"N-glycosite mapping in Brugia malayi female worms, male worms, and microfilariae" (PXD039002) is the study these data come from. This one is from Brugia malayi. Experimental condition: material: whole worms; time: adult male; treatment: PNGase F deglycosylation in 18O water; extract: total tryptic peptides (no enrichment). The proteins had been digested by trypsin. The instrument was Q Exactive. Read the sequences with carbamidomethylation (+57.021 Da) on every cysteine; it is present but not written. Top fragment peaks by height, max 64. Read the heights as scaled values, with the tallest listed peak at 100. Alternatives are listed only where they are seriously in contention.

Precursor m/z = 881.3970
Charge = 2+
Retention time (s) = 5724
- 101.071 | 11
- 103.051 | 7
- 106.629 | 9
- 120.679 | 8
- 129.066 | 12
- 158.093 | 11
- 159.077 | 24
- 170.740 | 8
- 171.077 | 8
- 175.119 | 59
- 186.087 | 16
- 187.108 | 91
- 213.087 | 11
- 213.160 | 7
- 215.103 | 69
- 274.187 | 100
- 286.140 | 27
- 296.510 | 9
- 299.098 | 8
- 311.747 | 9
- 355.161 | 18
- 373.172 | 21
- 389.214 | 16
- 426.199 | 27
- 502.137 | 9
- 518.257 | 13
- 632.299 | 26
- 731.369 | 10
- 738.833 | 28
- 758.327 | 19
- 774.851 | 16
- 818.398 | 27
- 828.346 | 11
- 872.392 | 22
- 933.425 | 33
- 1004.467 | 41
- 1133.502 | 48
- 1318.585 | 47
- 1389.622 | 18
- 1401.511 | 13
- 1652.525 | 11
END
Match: DVASAGQEADSVNEDVR
Est. probability: 0.99
Modified residues: none
Formula: C69H112N22O32
Calculated monoisotopic mass: 1760.7813 Da
Precursor mass error: -1.1 ppm
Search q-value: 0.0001
Assignments:
- 101.071: imm(Q)
- 129.066: AG internal
- 158.093: y1-NH3
- 159.077: AS internal
- 175.119: y1
- 186.087: GQ internal
- 187.108: a2
- 215.103: b2
- 274.187: y2
- 286.140: b3
- 355.161: b4-H2O
- 373.172: b4
- 389.214: y3
- 426.199: b5-H2O
- 518.257: y4
- 632.299: y5
- 731.369: y6
- 738.833: y14++
- 758.327: b8
- 818.398: y7
- 872.392: parent-H2O++
- 933.425: y8
- 1004.467: y9
- 1133.502: y10
- 1318.585: y12
- 1389.622: y13